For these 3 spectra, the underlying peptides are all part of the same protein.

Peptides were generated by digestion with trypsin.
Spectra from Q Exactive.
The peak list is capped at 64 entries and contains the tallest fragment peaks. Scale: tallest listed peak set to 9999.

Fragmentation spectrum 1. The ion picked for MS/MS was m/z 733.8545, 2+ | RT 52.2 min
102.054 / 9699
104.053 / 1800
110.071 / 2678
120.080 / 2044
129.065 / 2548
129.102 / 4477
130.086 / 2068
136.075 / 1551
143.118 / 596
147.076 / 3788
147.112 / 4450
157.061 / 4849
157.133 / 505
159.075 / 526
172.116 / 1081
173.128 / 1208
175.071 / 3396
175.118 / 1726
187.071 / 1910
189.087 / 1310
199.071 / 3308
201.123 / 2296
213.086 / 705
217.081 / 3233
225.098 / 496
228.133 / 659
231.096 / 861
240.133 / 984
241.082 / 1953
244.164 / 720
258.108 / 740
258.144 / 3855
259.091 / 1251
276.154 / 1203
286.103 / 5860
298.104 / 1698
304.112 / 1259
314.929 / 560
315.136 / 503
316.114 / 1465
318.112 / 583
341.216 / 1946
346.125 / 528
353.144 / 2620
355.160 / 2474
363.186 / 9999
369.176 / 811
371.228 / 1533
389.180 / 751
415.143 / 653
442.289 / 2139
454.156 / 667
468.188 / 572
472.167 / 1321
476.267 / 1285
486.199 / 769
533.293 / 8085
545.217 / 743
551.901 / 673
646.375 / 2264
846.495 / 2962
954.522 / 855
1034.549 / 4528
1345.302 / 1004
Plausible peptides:
1. SSEEGMISIGISEK (99%)
Ions assigned:
102.054 / 9699 imm(E)
104.053 / 1800 imm(M)
110.071 / 2678 ?
120.080 / 2044 ?
129.065 / 2548 ?
129.102 / 4477 y1-H2O
130.086 / 2068 y1-NH3
136.075 / 1551 ?
143.118 / 596 ?
147.076 / 3788 a2
147.112 / 4450 y1
157.061 / 4849 b2-H2O
157.133 / 505 ?
159.075 / 526 internal-EG-CO
172.116 / 1081 ?
173.128 / 1208 internal-IS-CO
175.071 / 3396 b2
175.118 / 1726 ?
187.071 / 1910 internal-EG
189.087 / 1310 internal-SE-CO
199.071 / 3308 internal-SE-H2O
201.123 / 2296 internal-IS
213.086 / 705 ?
217.081 / 3233 internal-SE
225.098 / 496 ?
228.133 / 659 ?
231.096 / 861 internal-EE-CO
240.133 / 984 ?
241.082 / 1953 internal-EE-H2O
244.164 / 720 ?
258.108 / 740 ?
258.144 / 3855 y2-H2O
259.091 / 1251 internal-EE
276.154 / 1203 y2
286.103 / 5860 b3-H2O
298.104 / 1698 internal-EEG-H2O
304.112 / 1259 b3
314.929 / 560 ?
315.136 / 503 ?
316.114 / 1465 internal-EEG
318.112 / 583 internal-EGM
341.216 / 1946 ?
346.125 / 528 internal-SEE
353.144 / 2620 ?
355.160 / 2474 ?
363.186 / 9999 y3
369.176 / 811 ?
371.228 / 1533 internal-ISIG
389.180 / 751 ?
415.143 / 653 b4-H2O
442.289 / 2139 ?
454.156 / 667 ?
468.188 / 572 ?
472.167 / 1321 b5-H2O
476.267 / 1285 y4
486.199 / 769 ?
533.293 / 8085 y5
545.217 / 743 ?
551.901 / 673 ?
646.375 / 2264 y6
846.495 / 2962 y8
954.522 / 855 ?
1034.549 / 4528 y10
1345.302 / 1004 ?

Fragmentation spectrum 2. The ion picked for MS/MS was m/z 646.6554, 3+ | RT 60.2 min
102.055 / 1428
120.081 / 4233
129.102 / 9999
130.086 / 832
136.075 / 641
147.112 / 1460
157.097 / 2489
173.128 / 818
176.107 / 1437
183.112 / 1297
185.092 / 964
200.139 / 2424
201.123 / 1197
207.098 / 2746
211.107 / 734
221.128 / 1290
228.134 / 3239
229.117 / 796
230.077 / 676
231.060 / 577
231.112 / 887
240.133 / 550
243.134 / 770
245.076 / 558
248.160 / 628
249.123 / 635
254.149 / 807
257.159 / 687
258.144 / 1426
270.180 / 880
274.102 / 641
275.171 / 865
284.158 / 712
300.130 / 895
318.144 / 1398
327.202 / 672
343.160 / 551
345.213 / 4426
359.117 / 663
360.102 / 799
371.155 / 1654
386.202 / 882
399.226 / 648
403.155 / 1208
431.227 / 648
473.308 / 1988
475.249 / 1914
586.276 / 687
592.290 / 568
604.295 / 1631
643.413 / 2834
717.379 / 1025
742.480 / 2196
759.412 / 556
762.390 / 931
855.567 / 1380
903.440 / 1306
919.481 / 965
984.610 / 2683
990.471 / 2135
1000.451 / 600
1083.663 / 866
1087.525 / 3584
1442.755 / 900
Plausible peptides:
1. FTSIIASMPSGEIEAEQK (99%)
Ions assigned:
102.055 / 1428 imm(E)
120.081 / 4233 imm(F)
129.102 / 9999 y1-H2O
130.086 / 832 y1-NH3
136.075 / 641 ?
147.112 / 1460 y1
157.097 / 2489 ?
173.128 / 818 ?
176.107 / 1437 ?
183.112 / 1297 ?
185.092 / 964 ?
200.139 / 2424 ?
201.123 / 1197 ?
207.098 / 2746 ?
211.107 / 734 ?
221.128 / 1290 a2
228.134 / 3239 ?
229.117 / 796 ?
230.077 / 676 ?
231.060 / 577 ?
231.112 / 887 b2-H2O
240.133 / 550 ?
243.134 / 770 ?
245.076 / 558 ?
248.160 / 628 ?
249.123 / 635 b2
254.149 / 807 ?
257.159 / 687 y2-H2O
258.144 / 1426 y2-NH3
270.180 / 880 ?
274.102 / 641 internal-SGE
275.171 / 865 y2
284.158 / 712 ?
300.130 / 895 ?
318.144 / 1398 b3-H2O
327.202 / 672 ?
343.160 / 551 ?
345.213 / 4426 ?
359.117 / 663 ?
360.102 / 799 ?
371.155 / 1654 internal-PSGE
386.202 / 882 y3-H2O
399.226 / 648 ?
403.155 / 1208 ?
431.227 / 648 b4-H2O
473.308 / 1988 ?
475.249 / 1914 y4
586.276 / 687 y5-H2O
592.290 / 568 ?
604.295 / 1631 y5
643.413 / 2834 ?
717.379 / 1025 y6
742.480 / 2196 ?
759.412 / 556 ?
762.390 / 931 ?
855.567 / 1380 ?
903.440 / 1306 y8
919.481 / 965 ?
984.610 / 2683 ?
990.471 / 2135 y9
1000.451 / 600 ?
1083.663 / 866 ?
1087.525 / 3584 y10
1442.755 / 900 ?

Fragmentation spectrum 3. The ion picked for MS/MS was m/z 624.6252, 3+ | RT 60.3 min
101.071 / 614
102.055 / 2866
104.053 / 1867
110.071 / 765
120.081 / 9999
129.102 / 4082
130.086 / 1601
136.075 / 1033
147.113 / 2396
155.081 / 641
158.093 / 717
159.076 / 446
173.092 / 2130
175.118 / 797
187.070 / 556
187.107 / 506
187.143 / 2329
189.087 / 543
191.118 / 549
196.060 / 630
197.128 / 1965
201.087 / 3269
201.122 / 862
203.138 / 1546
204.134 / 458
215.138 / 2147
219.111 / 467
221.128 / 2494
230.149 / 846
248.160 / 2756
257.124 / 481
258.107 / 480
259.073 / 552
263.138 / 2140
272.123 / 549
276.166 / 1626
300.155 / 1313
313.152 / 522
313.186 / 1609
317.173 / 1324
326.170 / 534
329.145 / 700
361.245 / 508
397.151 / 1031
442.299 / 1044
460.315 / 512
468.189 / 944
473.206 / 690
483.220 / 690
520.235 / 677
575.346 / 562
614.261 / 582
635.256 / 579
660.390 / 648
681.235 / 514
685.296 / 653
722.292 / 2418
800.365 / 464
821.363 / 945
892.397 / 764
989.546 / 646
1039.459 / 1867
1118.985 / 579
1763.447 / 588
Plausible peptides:
1. EM(ox)ITQTIFAVSDDETR (99%)
Ions assigned:
101.071 / 614 imm(Q)
102.055 / 2866 a1
104.053 / 1867 imm(M)
110.071 / 765 ?
120.081 / 9999 imm(F)
129.102 / 4082 ?
130.086 / 1601 ?
136.075 / 1033 ?
147.113 / 2396 ?
155.081 / 641 ?
158.093 / 717 y1-NH3
159.076 / 446 ?
173.092 / 2130 ?
175.118 / 797 y1
187.070 / 556 ?
187.107 / 506 ?
187.143 / 2329 ?
189.087 / 543 ?
191.118 / 549 ?
196.060 / 630 ?
197.128 / 1965 ?
201.087 / 3269 ?
201.122 / 862 ?
203.138 / 1546 ?
204.134 / 458 ?
215.138 / 2147 ?
219.111 / 467 ?
221.128 / 2494 ?
230.149 / 846 ?
248.160 / 2756 ?
257.124 / 481 ?
258.107 / 480 ?
259.073 / 552 b2-H2O
263.138 / 2140 ?
272.123 / 549 ?
276.166 / 1626 y2
300.155 / 1313 ?
313.152 / 522 ?
313.186 / 1609 ?
317.173 / 1324 ?
326.170 / 534 b3-CH4SO
329.145 / 700 ?
361.245 / 508 ?
397.151 / 1031 ?
442.299 / 1044 ?
460.315 / 512 ?
468.189 / 944 ?
473.206 / 690 b4-H2O
483.220 / 690 ?
520.235 / 677 y4
575.346 / 562 ?
614.261 / 582 ?
635.256 / 579 y5
660.390 / 648 ?
681.235 / 514 ?
685.296 / 653 ?
722.292 / 2418 y6
800.365 / 464 ?
821.363 / 945 y7
892.397 / 764 y8
989.546 / 646 ?
1039.459 / 1867 y9
1118.985 / 579 ?
1763.447 / 588 ?

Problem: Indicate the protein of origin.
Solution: Beta sliding clamp (HMPREF9195_00790, A0AA87TFA2, Treponema medium).

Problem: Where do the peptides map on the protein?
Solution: FTSIIASMPSGEIEAEQK (74-91), EMITQTIFAVSDDETR (137-152), SSEEGMISIGISEK (208-221).

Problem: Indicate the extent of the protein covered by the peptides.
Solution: Covered: 48 of 367 residues = 13%.